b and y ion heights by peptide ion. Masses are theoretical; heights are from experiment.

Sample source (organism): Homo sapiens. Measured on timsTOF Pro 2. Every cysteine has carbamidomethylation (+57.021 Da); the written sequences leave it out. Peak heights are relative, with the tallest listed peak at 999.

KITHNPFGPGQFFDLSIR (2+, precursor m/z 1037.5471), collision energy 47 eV
375.235 611 y3
480.293 462 b4
488.319 611 y4
594.336 999 b5
603.346 529 y5
750.414 500 y6
838.457 410 b7
895.478 216 b8
897.483 298 y7
1179.616 507 y10
1236.637 462 y11
1383.706 268 y12
1480.758 67 y13

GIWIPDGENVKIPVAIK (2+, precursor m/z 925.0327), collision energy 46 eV
357.192 961 b3
470.276 687 b4
527.355 599 y5
567.329 999 b5
640.439 537 y6
768.534 937 y7
867.603 400 y8
982.463 112 b9
1167.710 699 y11
1282.737 674 y12
1379.789 749 y13

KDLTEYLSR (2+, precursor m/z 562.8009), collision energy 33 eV
538.298 425 y4
667.341 999 y5
768.389 602 y6
881.473 383 y7
996.500 617 y8

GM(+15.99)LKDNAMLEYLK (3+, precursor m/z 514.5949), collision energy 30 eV
260.197 409 y2
318.148 500 b3
423.260 318 y3
439.199 717 b8++
552.303 676 y4
561.270 363 b5
665.387 459 y5
675.313 999 b6
746.350 490 b7
796.427 459 y6
867.464 187 y7
877.391 55 b8

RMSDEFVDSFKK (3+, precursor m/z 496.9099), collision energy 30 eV
435.740 847 y7++
490.208 500 b4
509.308 543 y4
601.290 818 y10++
619.250 558 b5
624.335 673 y5
723.404 746 y6
766.319 999 b6
865.387 268 b7
870.472 565 y7
980.414 601 b8

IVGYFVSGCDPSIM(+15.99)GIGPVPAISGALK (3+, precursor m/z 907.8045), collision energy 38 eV
378.734 999 y8++
679.381 333 b6
756.461 859 y8
766.413 784 b7
952.583 494 y10
983.466 601 b9
1009.604 644 y11
1098.492 408 b10
1326.745 859 y14

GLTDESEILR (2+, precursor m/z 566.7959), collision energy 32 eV
272.160 934 b3
401.287 770 y3
530.330 696 y4
617.362 786 y5
746.404 720 y6
845.389 344 b8
861.431 639 y7
962.479 999 y8

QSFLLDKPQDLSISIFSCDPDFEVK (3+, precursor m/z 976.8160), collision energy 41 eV
622.269 917 y10++
734.372 639 y6
832.456 577 b7
916.993 288 b16++
1057.568 608 b9
1096.462 597 y9
1243.530 299 y10
1277.612 711 b22++
1357.175 999 y23++
1485.795 587 b13

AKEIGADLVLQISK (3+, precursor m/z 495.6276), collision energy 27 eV
329.182 930 b3
347.229 491 y3
399.721 262 b8++
442.266 999 b4
449.256 545 b9++
475.287 491 y4
499.287 251 b5
570.325 390 b6
588.372 550 y5
685.352 716 b7
687.440 764 y6
798.436 523 b8
800.524 502 y7
897.504 561 b9
915.551 262 y8
1043.609 166 y10

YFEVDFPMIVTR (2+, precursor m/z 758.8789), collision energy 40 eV
311.139 299 b2
375.235 141 y3
440.182 544 b3
488.319 134 y4
539.250 146 b4
619.360 215 y5
654.277 247 b5
716.412 999 y6
801.345 173 b6
863.481 764 y7
898.398 131 b7
978.508 534 y8
1077.576 440 y9
1206.619 280 y10
1353.687 84 y11